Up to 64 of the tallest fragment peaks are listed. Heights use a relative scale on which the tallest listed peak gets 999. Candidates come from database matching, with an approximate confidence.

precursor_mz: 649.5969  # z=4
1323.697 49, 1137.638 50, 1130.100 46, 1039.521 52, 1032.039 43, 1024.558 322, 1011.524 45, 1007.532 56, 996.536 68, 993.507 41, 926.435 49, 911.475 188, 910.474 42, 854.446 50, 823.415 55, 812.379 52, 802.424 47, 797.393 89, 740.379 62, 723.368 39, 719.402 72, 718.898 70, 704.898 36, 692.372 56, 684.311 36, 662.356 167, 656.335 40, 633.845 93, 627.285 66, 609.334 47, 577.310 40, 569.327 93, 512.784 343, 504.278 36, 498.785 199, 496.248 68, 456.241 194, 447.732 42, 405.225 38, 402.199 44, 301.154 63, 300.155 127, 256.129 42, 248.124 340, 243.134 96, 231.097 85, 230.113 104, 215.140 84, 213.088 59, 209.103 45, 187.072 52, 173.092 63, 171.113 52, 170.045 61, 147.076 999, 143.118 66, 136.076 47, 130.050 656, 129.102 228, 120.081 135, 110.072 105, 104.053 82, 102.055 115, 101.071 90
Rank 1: KVIHDNFGIIEGLMSTVHAITATQ
Posterior probability: 90%
Modified residues: none | Elemental formula: C115H187N31O35S | Share of listed intensity explained: 76% | Bond coverage: 10 of 23 | Stretches of unproven order: K1-F7, M14-A19, I20-A22
Ion assignments:
147.076	y1
130.050	y1-17
512.784	b9^2
248.124	y2
1024.558	b9
456.241	b8^2
911.475	b8
662.356	b12^2
120.081	imm F
300.155	int. IEG
102.055	imm E
110.072	imm H
230.113	y2-18
243.134	int. IE
569.327	b10^2
633.845	b11^2
101.071	imm Q
231.097	y2-17
215.140	int. IT
104.053	imm M
719.402	b13^2 isotope
718.898	b13^2
143.118	int. GI-28
173.092	int. TA
301.154	y3-18
1007.532	b9-17
187.072	int. EG
171.113	int. GI
854.446	b7
1137.638	b10
1323.697	b12
1130.100	b21-18^2
209.103	int. HA
402.199	y4-18
1032.039	b19^2
447.732	b8-17^2
993.507	y19-17^2
656.335	y13-18^2

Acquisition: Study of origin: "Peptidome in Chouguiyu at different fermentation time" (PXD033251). The sample analysed here came from Siniperca chuatsi. Fish homogenised in 0.01 M HCl, ethanol precipitation of protein, desalting, lyophilisation, Oasis HLB and MCX cleanup; Easy-nLC 1200 C18 90 min gradient, Q Exactive HF-X positive mode, m/z 350-1500, data-dependent top-20 MS/MS. Sample conditions: material: fermented fish (Chouguiyu); treatment: spontaneous fermentation; time: 8 days fermentation; extract: peptide extract (0.01 M HCl, ethanol deproteinised). No protease was added before measurement. Peptide fragmentation: HCD.